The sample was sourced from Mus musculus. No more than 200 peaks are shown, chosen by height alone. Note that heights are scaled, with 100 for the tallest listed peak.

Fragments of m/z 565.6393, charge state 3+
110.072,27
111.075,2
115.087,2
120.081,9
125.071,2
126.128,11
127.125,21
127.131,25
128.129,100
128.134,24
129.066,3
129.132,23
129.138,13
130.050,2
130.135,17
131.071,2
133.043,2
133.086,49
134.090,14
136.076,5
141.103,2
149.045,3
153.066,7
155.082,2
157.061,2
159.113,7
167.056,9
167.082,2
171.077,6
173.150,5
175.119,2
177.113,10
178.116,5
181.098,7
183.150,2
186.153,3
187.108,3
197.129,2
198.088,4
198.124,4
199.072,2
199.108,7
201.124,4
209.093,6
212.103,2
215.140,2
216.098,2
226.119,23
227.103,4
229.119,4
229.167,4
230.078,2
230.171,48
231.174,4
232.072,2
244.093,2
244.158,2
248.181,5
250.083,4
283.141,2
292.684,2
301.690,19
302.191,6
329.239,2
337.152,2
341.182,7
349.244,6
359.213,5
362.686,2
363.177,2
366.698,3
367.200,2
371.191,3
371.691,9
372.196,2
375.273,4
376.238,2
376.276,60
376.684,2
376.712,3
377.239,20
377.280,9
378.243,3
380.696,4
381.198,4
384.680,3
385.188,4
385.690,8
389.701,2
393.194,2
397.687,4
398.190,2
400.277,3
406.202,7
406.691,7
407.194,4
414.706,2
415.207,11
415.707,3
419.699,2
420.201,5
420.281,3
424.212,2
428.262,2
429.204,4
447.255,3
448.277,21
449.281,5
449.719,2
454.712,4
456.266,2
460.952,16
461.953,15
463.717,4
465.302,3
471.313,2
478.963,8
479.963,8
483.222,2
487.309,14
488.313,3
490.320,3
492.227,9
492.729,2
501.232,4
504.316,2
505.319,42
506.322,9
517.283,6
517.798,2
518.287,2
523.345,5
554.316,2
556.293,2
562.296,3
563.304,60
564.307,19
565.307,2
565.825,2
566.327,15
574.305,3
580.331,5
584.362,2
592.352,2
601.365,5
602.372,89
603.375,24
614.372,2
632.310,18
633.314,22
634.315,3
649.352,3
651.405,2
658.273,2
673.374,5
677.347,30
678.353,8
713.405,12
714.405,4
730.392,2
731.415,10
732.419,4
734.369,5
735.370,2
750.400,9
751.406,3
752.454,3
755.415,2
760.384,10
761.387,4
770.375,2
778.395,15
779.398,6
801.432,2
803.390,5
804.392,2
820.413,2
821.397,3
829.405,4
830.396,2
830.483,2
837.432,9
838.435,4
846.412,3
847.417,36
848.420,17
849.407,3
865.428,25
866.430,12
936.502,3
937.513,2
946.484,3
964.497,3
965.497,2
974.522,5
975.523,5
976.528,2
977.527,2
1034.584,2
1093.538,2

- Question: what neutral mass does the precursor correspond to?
  With 1.00728 as the proton mass, (m/z − 1.00728) × 3 = 1693.896 Da.

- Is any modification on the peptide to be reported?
  Yes - a TMT 6/10/11-plex tag on the N-terminus, deamidation on N3, deamidation on Q10 and a TMT 6/10/11-plex tag on K11.

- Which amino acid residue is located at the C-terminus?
  K, lysine.

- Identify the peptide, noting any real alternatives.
  (tmt)-FAN(deam)NTSVEPQ(deam)K(tmt)
Probability correct: 95%

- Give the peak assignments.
  120.08 [immonium F], 126.13 [reporter ion], 127.13 [reporter ion], 127.13 [reporter ion], 128.13 [reporter ion], 128.13 [reporter ion], 129.13 [reporter ion], 129.14 [reporter ion], 130.14 [reporter ion], 159.11 [int. SV-CO], 187.11 [int. SV], 198.09 [int. NT-H2O], 199.11 [int. EP-CO], 201.12 [int. VE-CO], 209.09 [int. EP-H2O], 216.10 [int. NT], 227.10 [int. EP], 229.12 [int. VE], 230.08 [int. N(deam)N], 230.17 [cleaved tag], 231.17 [cleaved tag isotope], 301.69 [y3++], 302.19 [y3++ isotope], 349.24 [a1], 376.28 [y1], 377.24 [b1], 378.24 [b1 isotope], 420.28 [a2], 448.28 [b2], 449.28 [b2 isotope], 487.31 [y2-H2O], 488.31 [y2-H2O isotope], 505.32 [y2], 506.32 [y2 isotope], 563.30 [b3], 564.31 [b3 isotope], 565.31 [b3 2nd isotope], 584.36 [y3-H2O], 602.37 [y3], 603.38 [y3 isotope], 649.35 [a4], 677.35 [b4], 678.35 [b4 isotope], 713.41 [y4-H2O], 714.41 [y4-H2O isotope], 731.42 [y4], 732.42 [y4 isotope], 750.40 [a5], 751.41 [a5 isotope], 760.38 [b5-H2O], 761.39 [b5-H2O isotope], 778.40 [b5], 779.40 [b5 isotope], 830.48 [y5], 837.43 [a6], 838.44 [a6 isotope], 847.42 [b6-H2O], 848.42 [b6-H2O isotope], 865.43 [b6], 866.43 [b6 isotope], 936.50 [a7], 937.51 [a7 isotope], 946.48 [b7-H2O], 964.50 [b7], 965.50 [b7 isotope], 1093.54 [b8]

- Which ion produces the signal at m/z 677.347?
  The signal at m/z 677.347 is annotated b4: the first 4 residues (FANN), charge 1+.

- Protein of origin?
  Inactive pancreatic lipase-related protein 1 (Pnliprp1, Q5BKQ4), residues 332 to 342.

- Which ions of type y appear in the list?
  y1, y2, y3, y4 and y5.